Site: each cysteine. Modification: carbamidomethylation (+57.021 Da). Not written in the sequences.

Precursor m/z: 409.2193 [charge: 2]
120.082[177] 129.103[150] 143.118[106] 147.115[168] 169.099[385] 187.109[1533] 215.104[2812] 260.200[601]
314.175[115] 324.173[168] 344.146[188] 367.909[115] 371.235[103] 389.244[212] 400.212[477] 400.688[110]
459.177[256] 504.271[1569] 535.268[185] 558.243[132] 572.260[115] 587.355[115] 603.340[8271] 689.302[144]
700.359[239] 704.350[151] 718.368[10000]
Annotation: 147.115 is y1 +K, 260.200 is y2 +L, 389.244 is y3 +E, 504.271 is y4 +D, 603.340 is y5 +V, 718.368 is y6 +D, 215.104 is b2 +VD, 314.175 is b3 +V, 558.243 is b5 +DE, 129.103 is y1-H2O, 371.235 is y3-H2O, 700.359 is y6-H2O, 187.109 is a2, 400.212 is precursor-H2O 2+, 344.146 is int VDE, 459.177 is int DVDE
Candidate: VDVDELK
Confidence: confident, 99%
Elemental formula: C35H60N8O14 | Monoisotopic mass: 816.4229 Da | Precursor mass error: +1.4 ppm | Matched intensity: 94% | Precursor neutral mass: 816.424 Da

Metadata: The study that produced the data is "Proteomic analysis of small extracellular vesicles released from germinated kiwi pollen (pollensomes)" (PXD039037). Species sampled: Actinidia chinensis. Recorded for this sample: material: extracellular vesicles from pollen; treatment: germinated pollen; medium: germination medium (10% sucrose, boric acid, calcium nitrate). For digestion, trypsin was used. Analysis was carried out on TripleTOF 6600.